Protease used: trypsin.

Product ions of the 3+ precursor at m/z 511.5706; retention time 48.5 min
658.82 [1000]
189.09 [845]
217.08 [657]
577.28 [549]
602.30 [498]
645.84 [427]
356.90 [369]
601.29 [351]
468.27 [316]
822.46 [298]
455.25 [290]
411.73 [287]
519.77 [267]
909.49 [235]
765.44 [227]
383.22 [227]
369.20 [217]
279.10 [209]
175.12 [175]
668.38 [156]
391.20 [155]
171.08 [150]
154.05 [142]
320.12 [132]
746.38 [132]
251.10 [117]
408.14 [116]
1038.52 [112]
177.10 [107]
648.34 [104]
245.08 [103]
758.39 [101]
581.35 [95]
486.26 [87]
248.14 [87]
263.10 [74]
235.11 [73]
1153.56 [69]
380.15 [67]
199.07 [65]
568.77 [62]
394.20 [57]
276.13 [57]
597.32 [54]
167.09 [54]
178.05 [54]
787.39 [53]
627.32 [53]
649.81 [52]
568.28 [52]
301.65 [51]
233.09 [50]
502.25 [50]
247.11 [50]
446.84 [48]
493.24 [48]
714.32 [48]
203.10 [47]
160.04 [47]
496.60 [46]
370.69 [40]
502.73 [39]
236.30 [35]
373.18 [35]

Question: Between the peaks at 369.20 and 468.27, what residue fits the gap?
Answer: It works out to 99.07, which fits valine (V) (residue mass 99.07).

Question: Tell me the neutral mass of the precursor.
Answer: 1531.690 Da, i.e. (m/z − 1.00728) × 3.

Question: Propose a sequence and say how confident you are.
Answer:
1. SEYDESGPSIVH[Carbamidomethyl]R - 90%

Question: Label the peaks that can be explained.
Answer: 175.12 y1 | 189.09 a2 | 199.07 b2-H2O | 217.08 b2 | 245.08 internal DE | 251.10 internal YD-CO | 279.10 internal YD | 369.20 y2 | 380.15 b3 | 383.22 y6++ | 408.14 internal EYD | 411.73 y7++ | 455.25 y8++ | 468.27 y3 | 519.77 y9++ | 568.28 y10-H2O++ | 568.77 y10-NH3++ | 577.28 y10++ | 581.35 y4 | 649.81 y11-H2O++ | 658.82 y11++ | 668.38 y5 | 714.32 y12-H2O++ | 765.44 y6 | 822.46 y7 | 909.49 y8 | 1153.56 y10

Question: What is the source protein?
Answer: Actin-7 (ACT7, P53492), residues 362 to 374.

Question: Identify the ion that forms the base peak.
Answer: m/z 658.82 is identified as y11++, representing the last 11 residues (YDESGPSIVHR), charge 2+.